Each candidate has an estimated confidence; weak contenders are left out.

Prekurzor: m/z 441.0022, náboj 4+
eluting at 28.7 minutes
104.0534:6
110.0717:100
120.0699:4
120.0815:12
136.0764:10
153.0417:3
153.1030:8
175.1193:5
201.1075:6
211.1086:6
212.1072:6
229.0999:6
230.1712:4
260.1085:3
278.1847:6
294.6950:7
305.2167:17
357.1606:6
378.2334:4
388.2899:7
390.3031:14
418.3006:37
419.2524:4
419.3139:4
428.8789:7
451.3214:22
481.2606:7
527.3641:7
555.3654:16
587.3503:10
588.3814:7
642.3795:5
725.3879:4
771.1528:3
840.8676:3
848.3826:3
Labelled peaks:
y1 +K[TMTpro]: 451.3214
y2 +H: 588.3814
y2^2: 294.6950
b1 +[TMTpro]-L: 418.3006
b2 +H: 555.3654
b2^2: 278.1847
y5-17^2: 481.2606
a1: 390.3031
a2: 527.3641
int. PM-28: 201.1075
int. PM: 229.0999
int. MQ: 260.1085
int. PMQ: 357.1606
imm M: 104.0534
imm H: 110.0717
imm F: 120.0815
whole tag: 305.2167
Leading candidate: [TMTpro]-LHPMQFDHK[TMTpro] (confidence 0.90)
Modified residues: a TMTpro tag on the N-terminus and a TMTpro tag on K9 | Chemical formula: C68[13C]14H127N17[15N]4O19S | Monoisotopic mass: 1759.9689 Da | Mass error: +6.1 ppm | Share of listed intensity explained: 74% | Backbone bonds with an ion: 4 of 8 | From protein: Mediator of RNA polymerase II transcription subunit 7 (Med7, Q9CZB6) | Residues: 67-75 | Measured neutral mass: 1759.980 Da

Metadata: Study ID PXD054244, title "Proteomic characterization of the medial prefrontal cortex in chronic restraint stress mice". In terms of species, the sample is from Mus musculus. Cleavage enzyme: trypsin. What were the spectra measured on? Orbitrap Fusion Lumos.